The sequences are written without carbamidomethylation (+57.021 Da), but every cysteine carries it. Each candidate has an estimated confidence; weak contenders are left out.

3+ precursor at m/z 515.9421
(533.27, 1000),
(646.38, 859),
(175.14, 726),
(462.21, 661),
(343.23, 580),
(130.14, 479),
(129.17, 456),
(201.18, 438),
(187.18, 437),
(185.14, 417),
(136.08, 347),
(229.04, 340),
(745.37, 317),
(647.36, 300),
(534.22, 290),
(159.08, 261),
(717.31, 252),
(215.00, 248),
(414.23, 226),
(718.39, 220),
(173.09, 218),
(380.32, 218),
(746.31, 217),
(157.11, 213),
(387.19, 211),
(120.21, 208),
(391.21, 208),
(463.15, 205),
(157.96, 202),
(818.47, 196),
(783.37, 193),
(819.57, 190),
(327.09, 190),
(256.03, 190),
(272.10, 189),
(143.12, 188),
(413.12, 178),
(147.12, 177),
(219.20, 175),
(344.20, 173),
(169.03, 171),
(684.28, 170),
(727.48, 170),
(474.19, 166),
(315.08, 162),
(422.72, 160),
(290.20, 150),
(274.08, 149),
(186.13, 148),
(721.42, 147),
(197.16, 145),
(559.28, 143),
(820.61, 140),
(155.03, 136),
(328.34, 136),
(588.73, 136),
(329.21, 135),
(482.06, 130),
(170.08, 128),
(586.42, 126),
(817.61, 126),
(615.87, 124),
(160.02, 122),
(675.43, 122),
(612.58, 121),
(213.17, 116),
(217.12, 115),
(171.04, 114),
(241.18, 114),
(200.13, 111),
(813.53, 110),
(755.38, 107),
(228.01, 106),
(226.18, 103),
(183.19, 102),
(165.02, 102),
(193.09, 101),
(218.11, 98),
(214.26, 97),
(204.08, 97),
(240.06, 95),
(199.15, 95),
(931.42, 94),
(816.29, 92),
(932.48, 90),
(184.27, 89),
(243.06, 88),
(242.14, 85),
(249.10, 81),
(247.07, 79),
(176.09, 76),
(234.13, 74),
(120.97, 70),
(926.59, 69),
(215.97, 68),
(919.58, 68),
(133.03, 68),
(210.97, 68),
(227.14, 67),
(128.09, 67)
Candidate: VEISGESVVLAATDR, probability 99%
Molecular formula: C65H112N18O25; Error: -0.1 ppm; Intensity explained: 33%; Protein match: Beta sliding clamp (dnaN, A0QND6); Position in protein: 167-181; Measured neutral mass: 1544.804 Da
Interpreted peaks: 157.11 -> y1-H2O, 175.14 -> y1, 201.18 -> a2, 210.97 -> b2-H2O, 229.04 -> b2, 272.10 -> y2-H2O, 290.20 -> y2, 391.21 -> y3, 422.72 -> y8²⁺, 462.21 -> y4, 463.15 -> y4 13C, 533.27 -> y5, 534.22 -> y5 13C, 559.28 -> y11²⁺, 646.38 -> y6, 647.36 -> y6 13C, 745.37 -> y7, 931.42 -> y9

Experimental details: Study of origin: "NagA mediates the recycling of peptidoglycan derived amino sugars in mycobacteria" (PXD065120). The biological source of the sample is Mycolicibacterium smegmatis. The sample: material: whole cells; medium: Middlebrook 7H9; time: mid-exponential phase (OD600 0.8); genotype: nagA deletion mutant. The peptides come from proteins digested with trypsin. Instrument: Orbitrap Fusion. Fragment masses are of low resolution, good to about 0.5 m/z.